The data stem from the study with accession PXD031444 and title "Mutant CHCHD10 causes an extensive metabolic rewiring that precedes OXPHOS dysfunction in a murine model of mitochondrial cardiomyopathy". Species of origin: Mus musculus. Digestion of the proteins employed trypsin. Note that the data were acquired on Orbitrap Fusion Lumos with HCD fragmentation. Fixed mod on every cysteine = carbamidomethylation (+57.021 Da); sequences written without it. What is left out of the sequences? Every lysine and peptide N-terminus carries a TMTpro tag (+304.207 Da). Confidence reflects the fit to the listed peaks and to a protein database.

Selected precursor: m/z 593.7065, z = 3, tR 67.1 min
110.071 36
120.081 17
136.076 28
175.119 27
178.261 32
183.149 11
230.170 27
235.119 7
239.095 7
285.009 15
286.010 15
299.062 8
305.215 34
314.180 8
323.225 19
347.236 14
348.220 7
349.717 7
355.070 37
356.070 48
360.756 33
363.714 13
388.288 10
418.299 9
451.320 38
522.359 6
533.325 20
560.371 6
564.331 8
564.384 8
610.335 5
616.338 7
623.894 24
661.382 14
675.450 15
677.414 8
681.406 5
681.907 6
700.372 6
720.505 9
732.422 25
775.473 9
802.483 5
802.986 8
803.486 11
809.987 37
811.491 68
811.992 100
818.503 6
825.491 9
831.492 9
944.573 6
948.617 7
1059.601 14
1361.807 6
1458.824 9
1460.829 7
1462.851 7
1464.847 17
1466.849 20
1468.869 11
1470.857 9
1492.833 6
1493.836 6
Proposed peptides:
- LDQAVLDLKR (confident)
Monoisotopic mass: 1778.0911 Da; Share of listed intensity explained: 24%; Bond coverage: 8 of 9; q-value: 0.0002; Protein's organism: Mus musculus; Residues the ladder does not order: L8-K9
Fragment annotation: y1 at 175.119 | y3 at 720.505 | y3(2+) at 360.756 | y5 at 948.617 | y8(2+) at 623.894 | y9 at 1361.807 | y9(2+) at 681.406 | b1 at 418.299 | b2 at 533.325 | b3 at 661.382 | b4 at 732.422 | b5 at 831.492 | b6 at 944.573 | b7 at 1059.601 | y4-17 at 818.503 | cleaved tag at 305.215 | y9(2+) isotope at 681.907